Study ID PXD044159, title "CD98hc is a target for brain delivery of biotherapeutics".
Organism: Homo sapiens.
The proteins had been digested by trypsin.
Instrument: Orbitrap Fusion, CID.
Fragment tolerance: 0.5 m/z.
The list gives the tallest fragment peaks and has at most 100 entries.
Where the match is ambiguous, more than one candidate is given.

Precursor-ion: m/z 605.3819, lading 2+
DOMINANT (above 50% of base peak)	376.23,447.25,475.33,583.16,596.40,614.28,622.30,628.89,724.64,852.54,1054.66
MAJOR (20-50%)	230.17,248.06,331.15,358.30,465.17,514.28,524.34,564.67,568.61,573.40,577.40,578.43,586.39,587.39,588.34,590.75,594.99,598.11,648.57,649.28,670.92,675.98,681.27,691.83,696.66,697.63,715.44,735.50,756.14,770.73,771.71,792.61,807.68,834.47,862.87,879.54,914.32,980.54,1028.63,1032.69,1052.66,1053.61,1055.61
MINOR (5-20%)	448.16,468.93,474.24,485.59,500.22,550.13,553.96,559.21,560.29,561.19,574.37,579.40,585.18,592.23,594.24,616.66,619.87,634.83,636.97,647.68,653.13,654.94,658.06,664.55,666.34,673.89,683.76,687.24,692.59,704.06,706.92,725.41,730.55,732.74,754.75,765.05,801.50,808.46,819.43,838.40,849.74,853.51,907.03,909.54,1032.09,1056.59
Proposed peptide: (tmt)-TSGIFVK(tmt) (firm)
Mods: a TMT 6/10/11-plex tag on the N-terminus and a TMT 6/10/11-plex tag on K7
Calculated mass: 1208.7535 Da
Error: -3.5 ppm
Intensity explained: 22%
Source protein: Exostosin-like 2 (EXTL2, Q9UBQ6)
Stretches of unproven order: none
Labelled peaks: 376.23 is y1; 475.33 is y2; 622.30 is y3; 735.50 is y4; 792.61 is y5; 879.54 is y6; 331.15 is b1; 588.34 is b4; 834.47 is b6; 358.30 is y1-H2O; 447.25 is a3; 596.40 is precursor-H2O++